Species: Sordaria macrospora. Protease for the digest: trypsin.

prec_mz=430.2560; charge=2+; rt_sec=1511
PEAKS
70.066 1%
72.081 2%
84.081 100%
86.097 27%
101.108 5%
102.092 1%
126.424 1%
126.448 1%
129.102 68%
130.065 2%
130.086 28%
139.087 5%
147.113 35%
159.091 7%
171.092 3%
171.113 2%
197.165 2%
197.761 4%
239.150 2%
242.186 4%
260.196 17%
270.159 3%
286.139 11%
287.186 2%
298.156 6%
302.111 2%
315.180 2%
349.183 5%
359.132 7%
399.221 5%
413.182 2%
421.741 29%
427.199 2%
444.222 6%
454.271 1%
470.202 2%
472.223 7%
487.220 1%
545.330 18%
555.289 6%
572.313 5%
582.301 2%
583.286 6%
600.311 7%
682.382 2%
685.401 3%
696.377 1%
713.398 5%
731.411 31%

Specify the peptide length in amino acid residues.
7 amino acid residues.

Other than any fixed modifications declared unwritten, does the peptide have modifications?
Nope.

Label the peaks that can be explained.
Imm-K-NH3 84.081, Imm-L/I 86.097, a1 101.108, y1-H2O 129.102, y1-NH3 130.086, y1 147.113, Imm-W 159.091, internal GL 171.113, y2-H2O 242.186, y2 260.196, internal DGL 286.139, a2 287.186, b2-NH3 298.156, internal WD 302.111, b2 315.180, internal WDG 359.132, internal DGLL 399.221, b3-NH3 413.182, p-NH3(2+) 421.741, b4-NH3 470.202, y5 545.330, b5-H2O 582.301, b5-NH3 583.286, b5 600.311, a6 685.401, b6-NH3 696.377, b6 713.398, y6 731.411

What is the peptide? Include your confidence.
KWDGLLK
ID confidence: 95%

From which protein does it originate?
Uncharacterized protein (SMACR_08935, A0A8S8ZPW9), residues 237 to 243.

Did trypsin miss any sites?
1; cleavage was missed after K1.

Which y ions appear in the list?
y1, y2, y5 and y6.